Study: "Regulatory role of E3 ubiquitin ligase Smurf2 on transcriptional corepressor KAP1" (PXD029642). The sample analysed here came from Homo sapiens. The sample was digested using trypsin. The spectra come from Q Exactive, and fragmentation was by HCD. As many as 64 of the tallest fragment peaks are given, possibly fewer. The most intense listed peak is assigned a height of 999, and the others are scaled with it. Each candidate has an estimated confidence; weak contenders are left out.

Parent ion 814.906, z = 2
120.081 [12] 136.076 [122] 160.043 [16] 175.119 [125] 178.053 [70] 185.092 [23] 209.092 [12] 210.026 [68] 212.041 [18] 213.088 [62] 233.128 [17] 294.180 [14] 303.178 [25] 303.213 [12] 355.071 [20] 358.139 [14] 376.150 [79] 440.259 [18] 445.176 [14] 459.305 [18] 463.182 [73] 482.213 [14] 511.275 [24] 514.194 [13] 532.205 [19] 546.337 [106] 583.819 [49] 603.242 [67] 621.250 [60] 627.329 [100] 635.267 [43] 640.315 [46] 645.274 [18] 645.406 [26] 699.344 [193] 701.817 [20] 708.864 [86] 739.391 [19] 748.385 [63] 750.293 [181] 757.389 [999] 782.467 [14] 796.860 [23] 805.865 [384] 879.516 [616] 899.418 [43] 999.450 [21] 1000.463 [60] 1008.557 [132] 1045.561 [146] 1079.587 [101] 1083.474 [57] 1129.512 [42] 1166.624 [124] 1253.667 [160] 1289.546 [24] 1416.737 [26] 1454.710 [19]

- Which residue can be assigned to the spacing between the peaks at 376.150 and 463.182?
  The spacing of 87.032 matches serine (S), whose residue mass is 87.032.

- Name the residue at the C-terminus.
  Residue: arginine (R).

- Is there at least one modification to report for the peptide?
  No.

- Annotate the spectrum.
  175.119,y1
303.213,y2
459.305,y4
546.337,y5
645.406,y6
782.467,y7
879.516,y8
440.259,y8^2
1008.557,y9
1079.587,y10
1166.624,y11
583.819,y11^2
1253.667,y12
627.329,y12^2
1416.737,y13
708.864,y13^2
757.389,y14^2
213.088,b2
376.150,b3
463.182,b4
621.250,b6
750.293,b7
1083.474,b10
1454.710,b14
748.385,y14-18^2
358.139,b3-18
445.176,b4-18
532.205,b5-18
603.242,b6-18
185.092,a2
635.267,int(PYSSAE)
136.076,Y immonium

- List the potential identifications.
  DPYSSAEPHVSGVKR (confidence 99%)

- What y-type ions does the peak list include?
  y1, y2, y4, y5, y6, y7, y8, y9, y10, y11, y12, y13 and y14.

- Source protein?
  Transcription intermediary factor 1-beta (TRIM28, Q13263), residues 456 to 470.

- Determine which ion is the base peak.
  The peak at m/z 757.389 belongs to y14^2, i.e. the last 14 residues (PYSSAEPHVSGVKR), charge 2+.

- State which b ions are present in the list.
  b2, b3, b4, b6, b7, b10 and b14.